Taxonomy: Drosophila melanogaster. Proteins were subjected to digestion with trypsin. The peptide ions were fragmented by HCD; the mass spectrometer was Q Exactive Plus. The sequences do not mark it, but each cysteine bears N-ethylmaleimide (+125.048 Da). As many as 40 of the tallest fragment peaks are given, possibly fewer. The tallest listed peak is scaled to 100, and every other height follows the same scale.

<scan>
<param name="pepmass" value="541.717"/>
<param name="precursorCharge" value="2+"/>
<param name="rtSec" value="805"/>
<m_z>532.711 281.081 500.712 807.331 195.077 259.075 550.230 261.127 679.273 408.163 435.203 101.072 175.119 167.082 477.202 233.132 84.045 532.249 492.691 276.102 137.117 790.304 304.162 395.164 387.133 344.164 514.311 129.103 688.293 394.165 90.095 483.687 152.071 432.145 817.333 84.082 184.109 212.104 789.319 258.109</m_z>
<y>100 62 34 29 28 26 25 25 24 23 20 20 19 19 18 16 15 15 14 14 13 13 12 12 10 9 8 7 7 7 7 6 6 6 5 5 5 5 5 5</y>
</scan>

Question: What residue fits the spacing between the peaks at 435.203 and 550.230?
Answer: A difference of 115.027 is observed; it matches aspartate (D), residue mass 115.027.

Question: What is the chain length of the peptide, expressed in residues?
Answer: 8 residues.

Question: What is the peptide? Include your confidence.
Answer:
- QM(+15.99)QEDMER 99%

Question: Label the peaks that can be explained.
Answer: precursor-H2O 2+ = 532.711, y6 = 807.331, b2-NH3 = 259.075, y4 = 550.230, y5 = 679.273, y3 = 435.203, a1 = 101.072, y1 = 175.119, imm(E-H2O) = 84.045, b2 = 276.102, y6-NH3 = 790.304, y2 = 304.162, y6-H2O 2+ = 395.164, b3-NH3 = 387.133, b2-CH4SO = 212.104, y6-H2O = 789.319, int. QE = 258.109

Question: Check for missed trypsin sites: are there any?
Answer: No site was missed.

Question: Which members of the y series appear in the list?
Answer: y1, y2, y3, y4, y5 and y6.

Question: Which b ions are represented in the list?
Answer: b2.

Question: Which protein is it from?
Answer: Moesin/ezrin/radixin homolog 1 (Moe, P46150), residues 347 to 354 (other genes whose proteins hold it: 1).